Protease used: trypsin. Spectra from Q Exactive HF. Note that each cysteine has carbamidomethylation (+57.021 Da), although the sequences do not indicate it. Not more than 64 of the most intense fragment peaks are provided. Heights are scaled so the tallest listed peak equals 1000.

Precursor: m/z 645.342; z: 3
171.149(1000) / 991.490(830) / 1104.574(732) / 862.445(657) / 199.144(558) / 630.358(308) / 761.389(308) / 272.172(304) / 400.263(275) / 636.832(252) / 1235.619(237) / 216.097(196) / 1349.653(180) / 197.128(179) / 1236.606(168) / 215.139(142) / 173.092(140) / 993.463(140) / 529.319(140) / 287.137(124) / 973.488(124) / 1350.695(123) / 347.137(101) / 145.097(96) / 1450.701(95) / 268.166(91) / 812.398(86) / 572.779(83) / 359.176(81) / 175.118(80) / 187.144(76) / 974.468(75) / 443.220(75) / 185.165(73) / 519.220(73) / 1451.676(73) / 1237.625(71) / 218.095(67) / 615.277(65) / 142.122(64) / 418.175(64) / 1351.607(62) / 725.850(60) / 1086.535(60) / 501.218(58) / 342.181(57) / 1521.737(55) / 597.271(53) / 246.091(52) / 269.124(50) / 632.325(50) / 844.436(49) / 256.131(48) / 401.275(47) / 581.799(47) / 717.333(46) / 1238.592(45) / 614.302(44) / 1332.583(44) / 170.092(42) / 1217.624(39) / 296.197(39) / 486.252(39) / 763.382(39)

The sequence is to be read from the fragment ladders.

The precursor sits at m/z 645.342 with charge 3+, so the neutral mass is 1933.004 Da.

y ions: C-terminus first, starting mass water plus a proton (19.018):
y1 175.118: +156.100 = R
y2 272.172: +97.054 = P
y3 400.263: +128.091 = K
y4 529.319: +129.056 = E
y5 630.358: +101.039 = T
y6 761.389: +131.031 = M
y7 862.445: +101.056 = T
y8 991.490: +129.045 = E
y9 1104.574: +113.084 = L/I
y10 1235.619: +131.045 = M
y11 1349.653: +114.034 = N
y12 1450.701: +101.048 = T
y13 1521.737: +71.036 = A
Going from the last y ion to the whole peptide (MH+): 412.27 = a gap (residues unknown)

What the steps support is [412.27]ATNMLETMTEKPR; they leave the rest open. I and L are not distinguished.

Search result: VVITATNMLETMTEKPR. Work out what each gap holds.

Gap 412.27 -> VVIT (412.269)
The whole peptide comes to 1933.001 Da, against 1933.004 measured.

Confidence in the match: confident, 99%
Annotation:
m/z 171.149: a2+
m/z 991.490: y8+
m/z 1104.574: y9+
m/z 862.445: y7+
m/z 199.144: b2+
m/z 630.358: y5+
m/z 761.389: y6+
m/z 272.172: y2+
m/z 400.263: y3+
m/z 1235.619: y10+
m/z 216.097: internal TN
m/z 1349.653: y11+
m/z 197.128: internal IT-H2O
m/z 215.139: internal IT
m/z 173.092: internal TA
m/z 529.319: y4+
m/z 287.137: internal ATN
m/z 973.488: y8-H2O+
m/z 347.137: internal TNM
m/z 145.097: internal TA-CO
m/z 1450.701: y12+
m/z 359.176: internal NML
m/z 175.118: y1+
m/z 187.144: internal IT-CO
m/z 974.468: y8-NH3+
m/z 218.095: internal NM-CO
m/z 418.175: internal ATNM
m/z 725.850: y12++
m/z 1521.737: y13+
m/z 246.091: internal NM
m/z 269.124: internal ATN-H2O
m/z 844.436: y7-H2O+
m/z 717.333: y12-NH3++
m/z 1217.624: y10-H2O+